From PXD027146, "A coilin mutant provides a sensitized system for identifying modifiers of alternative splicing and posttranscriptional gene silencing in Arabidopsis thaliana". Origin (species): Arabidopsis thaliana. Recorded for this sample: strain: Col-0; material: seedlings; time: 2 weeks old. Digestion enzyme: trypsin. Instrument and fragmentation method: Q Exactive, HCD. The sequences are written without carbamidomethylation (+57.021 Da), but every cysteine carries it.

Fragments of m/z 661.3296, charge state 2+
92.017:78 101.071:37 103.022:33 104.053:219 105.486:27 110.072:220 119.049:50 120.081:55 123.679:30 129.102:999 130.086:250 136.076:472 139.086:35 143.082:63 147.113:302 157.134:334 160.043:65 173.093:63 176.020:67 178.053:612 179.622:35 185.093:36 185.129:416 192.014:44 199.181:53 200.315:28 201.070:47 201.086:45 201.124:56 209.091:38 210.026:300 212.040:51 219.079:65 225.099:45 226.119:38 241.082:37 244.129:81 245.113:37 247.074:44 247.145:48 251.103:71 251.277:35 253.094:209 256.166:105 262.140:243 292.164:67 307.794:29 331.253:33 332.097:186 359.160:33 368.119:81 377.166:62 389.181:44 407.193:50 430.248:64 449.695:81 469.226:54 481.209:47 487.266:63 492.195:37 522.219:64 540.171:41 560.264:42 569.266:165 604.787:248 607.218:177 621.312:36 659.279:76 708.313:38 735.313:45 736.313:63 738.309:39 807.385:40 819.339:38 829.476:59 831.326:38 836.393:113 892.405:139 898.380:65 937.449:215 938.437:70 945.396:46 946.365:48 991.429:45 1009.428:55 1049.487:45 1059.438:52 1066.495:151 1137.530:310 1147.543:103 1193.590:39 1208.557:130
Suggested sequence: unassigned